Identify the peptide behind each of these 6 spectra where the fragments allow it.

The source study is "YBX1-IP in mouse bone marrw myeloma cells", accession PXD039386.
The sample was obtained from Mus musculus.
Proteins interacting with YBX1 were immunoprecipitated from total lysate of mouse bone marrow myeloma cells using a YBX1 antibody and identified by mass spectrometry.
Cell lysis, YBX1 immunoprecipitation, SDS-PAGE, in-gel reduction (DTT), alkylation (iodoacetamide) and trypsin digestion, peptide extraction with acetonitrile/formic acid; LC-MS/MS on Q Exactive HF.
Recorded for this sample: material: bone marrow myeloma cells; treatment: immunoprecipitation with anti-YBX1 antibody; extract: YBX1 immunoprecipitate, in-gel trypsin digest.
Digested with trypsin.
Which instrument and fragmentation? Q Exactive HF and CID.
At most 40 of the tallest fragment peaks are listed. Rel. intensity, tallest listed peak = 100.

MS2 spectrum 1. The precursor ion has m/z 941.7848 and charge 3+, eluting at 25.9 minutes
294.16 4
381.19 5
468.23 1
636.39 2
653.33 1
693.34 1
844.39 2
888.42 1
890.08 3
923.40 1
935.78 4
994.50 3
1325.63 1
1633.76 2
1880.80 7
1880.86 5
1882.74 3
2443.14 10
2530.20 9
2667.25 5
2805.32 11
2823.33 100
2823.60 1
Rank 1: (+57.02)-VHSPSGALEEC(+57.02)YVTEIDQDKYAVR (0.25); else VH(+57.02)SPSGALEEC(+57.02)YVTEIDQDKYAVR (0.10)
Positional isomers that this scan does not fully resolve.
Annotated peaks for the first candidate: 294.16 = b2, 381.19 = b3, 468.23 = b9^2+, 636.39 = y5, 693.34 = b7, 935.78 = parent-18^3+, 994.50 = y8, 1325.63 = y23-17^2+, 2443.14 = y21, 2530.20 = y22, 2667.25 = y23, 2823.33 = parent

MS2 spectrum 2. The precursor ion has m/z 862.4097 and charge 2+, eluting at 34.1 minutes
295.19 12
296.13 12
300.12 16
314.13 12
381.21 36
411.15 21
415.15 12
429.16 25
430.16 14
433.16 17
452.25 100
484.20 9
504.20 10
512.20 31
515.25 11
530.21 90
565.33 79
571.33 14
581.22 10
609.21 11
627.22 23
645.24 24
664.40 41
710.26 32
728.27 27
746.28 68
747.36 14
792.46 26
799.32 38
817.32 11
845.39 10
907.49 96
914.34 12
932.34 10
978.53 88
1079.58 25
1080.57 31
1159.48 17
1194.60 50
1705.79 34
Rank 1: (-18.01)-ETTDTDTADQVIASFK (0.70)
Annotated peaks: 296.13 = b3-18, 314.13 = b3, 381.21 = y3, 411.15 = b4-18, 429.16 = b4, 433.16 = int. TDTD, 452.25 = y4, 512.20 = b5-18, 530.21 = b5, 565.33 = y5, 627.22 = b6-18, 645.24 = b6, 664.40 = y6, 728.27 = b7-18, 746.28 = b7, 747.36 = y14-18^2+, 792.46 = y7, 799.32 = b8-18, 817.32 = b8, 907.49 = y8, 914.34 = b9-18, 932.34 = b9, 978.53 = y9, 1079.58 = y10, 1080.57 = y10 isotope, 1159.48 = b11, 1194.60 = y11

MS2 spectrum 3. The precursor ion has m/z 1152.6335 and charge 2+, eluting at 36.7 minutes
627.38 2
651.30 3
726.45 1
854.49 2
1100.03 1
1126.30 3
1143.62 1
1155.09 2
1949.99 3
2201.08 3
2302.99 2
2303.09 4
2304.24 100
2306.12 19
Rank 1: (+57.02)-VTKLQVELDSVTGLLSQSDSK (0.25); else VTK(+57.02)LQVELDSVTGLLSQSDSK (0.10)
Positional isomers that this scan does not fully resolve.
Annotated peaks for the first candidate: 627.38 = b5, 651.30 = y6, 726.45 = b6, 1143.62 = parent-18^2+, 2304.24 = parent

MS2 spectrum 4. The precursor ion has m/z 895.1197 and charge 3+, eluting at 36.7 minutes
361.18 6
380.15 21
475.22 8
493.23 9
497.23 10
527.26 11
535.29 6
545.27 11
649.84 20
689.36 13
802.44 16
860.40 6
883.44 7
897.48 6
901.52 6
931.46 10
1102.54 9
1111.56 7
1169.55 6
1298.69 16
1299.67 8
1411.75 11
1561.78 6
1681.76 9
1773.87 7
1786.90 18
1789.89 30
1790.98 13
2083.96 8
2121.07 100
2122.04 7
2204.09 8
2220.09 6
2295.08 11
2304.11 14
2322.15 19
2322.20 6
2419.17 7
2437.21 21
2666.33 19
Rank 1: VFNTTPDDLDLHVIYDVSH(+57.02)NIAK (0.15); else VFNTTPDDLDLH(+57.02)VIYDVSHNIAK (0.15)
Positional isomers that this scan does not fully resolve.
Annotated peaks for the first candidate: 361.18 = b3, 545.27 = b5-18, 649.84 = y11-17^2+, 897.48 = y15^2+, 1111.56 = y19^2+, 1298.69 = y11-17, 2121.07 = y18, 2204.09 = y19-18, 2437.21 = y21

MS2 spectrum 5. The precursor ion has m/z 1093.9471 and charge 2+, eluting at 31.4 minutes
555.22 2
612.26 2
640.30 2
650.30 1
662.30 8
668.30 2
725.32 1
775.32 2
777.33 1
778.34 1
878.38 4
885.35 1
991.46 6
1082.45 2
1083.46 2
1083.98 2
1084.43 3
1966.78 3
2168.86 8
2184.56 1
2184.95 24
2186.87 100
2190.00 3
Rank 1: GYGYGGLGC(+57.02)GYGSYYGC(+57.02)GYR (0.90)
Cleavages seen: 8 of 19
Stretches of unproven order: G1-Y2, G3-G6, G10-Y11, G12-Y14, G16-R20
Annotated peaks: 555.22 = b6, 612.26 = y5, 650.30 = b7-18, 668.30 = b7, 725.32 = b8, 775.32 = y6, 885.35 = b9, 1082.45 = y9, 1966.78 = y18, 2186.87 = parent

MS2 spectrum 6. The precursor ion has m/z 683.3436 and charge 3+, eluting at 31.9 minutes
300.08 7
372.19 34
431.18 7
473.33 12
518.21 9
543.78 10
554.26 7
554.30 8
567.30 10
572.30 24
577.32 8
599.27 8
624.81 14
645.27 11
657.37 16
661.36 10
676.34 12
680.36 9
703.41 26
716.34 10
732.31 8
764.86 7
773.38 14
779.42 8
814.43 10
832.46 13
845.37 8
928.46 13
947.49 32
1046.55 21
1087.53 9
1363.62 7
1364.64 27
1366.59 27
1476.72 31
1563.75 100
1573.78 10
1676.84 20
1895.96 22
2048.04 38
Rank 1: (-18.01)-EFLLSLDDSVDETEAVKR (0.60)
Annotated peaks: 372.19 = b3, 473.33 = y4, 554.30 = b5-18, 567.30 = y10^2+, 572.30 = b5, 624.81 = y11^2+, 703.41 = y6, 773.38 = y14-18^2+, 814.43 = y7-18, 832.46 = y7, 928.46 = b17-18^2+, 947.49 = y8, 1046.55 = y9, 1363.62 = y12, 1476.72 = y13, 1563.75 = y14, 1676.84 = y15